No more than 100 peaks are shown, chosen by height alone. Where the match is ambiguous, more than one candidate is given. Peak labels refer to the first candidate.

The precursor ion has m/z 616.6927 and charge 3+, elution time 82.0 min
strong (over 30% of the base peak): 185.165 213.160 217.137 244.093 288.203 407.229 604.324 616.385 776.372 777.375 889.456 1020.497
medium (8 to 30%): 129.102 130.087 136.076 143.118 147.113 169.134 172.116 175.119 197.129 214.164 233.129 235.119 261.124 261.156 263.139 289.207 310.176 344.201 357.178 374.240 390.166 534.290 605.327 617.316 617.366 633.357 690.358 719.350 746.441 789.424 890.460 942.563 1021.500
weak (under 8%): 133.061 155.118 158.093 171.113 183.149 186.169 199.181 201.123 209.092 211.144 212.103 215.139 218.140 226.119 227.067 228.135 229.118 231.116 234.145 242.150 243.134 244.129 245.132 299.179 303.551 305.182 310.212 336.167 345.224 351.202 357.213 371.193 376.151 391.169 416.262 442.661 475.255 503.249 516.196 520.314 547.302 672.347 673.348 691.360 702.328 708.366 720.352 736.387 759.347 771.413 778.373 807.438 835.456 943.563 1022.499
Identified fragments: y1 147.113, y2 234.145, y3 305.182, y6 534.290, y7 633.357, y8 746.441, y10 942.563, b2 235.119, b3 336.167, b7 708.366, b8 807.438, y1-H2O 129.102, y1-NH3 130.087, b7-H2O 690.358, b8-H2O 789.424, b7-H2O iso1 691.360, y10 iso1 943.563
Best match: PHTLTASVVPVLVGTAASK
Est. probability: 90%
Lower-ranked matches: none
Formula: C83H142N22O25
Calculated monoisotopic mass: 1847.0516 Da
Error: +2.5 ppm
Measured neutral mass: 1847.056 Da
Order not shown by the fragments: P1-H2, L4-S7, P10-V11, G14-A16

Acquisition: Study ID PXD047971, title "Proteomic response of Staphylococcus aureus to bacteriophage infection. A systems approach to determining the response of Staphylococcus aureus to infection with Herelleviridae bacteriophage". The material is from Staphylococcus aureus. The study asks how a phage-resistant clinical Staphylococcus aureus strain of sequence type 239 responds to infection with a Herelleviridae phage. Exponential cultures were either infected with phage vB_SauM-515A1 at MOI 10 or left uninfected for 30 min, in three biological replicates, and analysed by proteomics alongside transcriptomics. Sample details: strain: SA191REV (sequence type 239); material: cells; medium: LB. Proteolysis: trypsin. Which instrument? Q Exactive HF.